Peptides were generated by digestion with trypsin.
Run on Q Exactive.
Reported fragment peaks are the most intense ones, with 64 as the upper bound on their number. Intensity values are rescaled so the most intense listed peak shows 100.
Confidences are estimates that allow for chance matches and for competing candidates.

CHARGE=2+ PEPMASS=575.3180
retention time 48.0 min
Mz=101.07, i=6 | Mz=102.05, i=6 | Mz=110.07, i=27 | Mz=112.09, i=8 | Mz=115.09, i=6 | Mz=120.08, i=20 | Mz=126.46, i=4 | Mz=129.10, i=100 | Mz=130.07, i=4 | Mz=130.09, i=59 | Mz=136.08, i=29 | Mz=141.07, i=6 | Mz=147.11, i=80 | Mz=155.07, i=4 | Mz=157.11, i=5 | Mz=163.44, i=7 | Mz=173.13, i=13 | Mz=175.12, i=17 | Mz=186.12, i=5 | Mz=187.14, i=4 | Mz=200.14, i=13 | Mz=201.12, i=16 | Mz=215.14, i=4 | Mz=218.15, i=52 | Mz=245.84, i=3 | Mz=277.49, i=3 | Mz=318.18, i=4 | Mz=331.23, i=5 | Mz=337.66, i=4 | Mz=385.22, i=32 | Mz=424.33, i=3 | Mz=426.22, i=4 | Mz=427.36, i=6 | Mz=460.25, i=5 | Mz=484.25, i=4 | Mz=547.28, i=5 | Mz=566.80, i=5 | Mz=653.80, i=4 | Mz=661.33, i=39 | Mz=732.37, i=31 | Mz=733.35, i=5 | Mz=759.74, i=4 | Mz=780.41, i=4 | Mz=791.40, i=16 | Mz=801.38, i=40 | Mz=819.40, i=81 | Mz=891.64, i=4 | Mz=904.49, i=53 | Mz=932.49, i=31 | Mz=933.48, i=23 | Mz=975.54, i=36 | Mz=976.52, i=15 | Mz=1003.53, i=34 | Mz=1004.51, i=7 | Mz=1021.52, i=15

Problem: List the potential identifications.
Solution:
#1 RIDFEASLAK (99%)

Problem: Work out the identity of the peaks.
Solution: 102.05 (immonium E), 112.09 (immonium R-NH3), 120.08 (immonium F), 129.10 (y1-H2O+), 130.09 (y1-NH3+), 147.11 (y1+), 200.14 (y2-H2O+), 201.12 (y2-NH3+), 218.15 (y2+), 331.23 (y3+), 385.22 (b3+), 566.80 (parent-NH3++), 661.33 (b5+), 732.37 (b6+), 791.40 (a7+), 801.38 (b7-H2O+), 819.40 (b7+), 904.49 (a8+), 932.49 (b8+), 1003.53 (b9+)

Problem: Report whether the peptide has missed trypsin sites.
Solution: 1, on the C-terminal side of R1.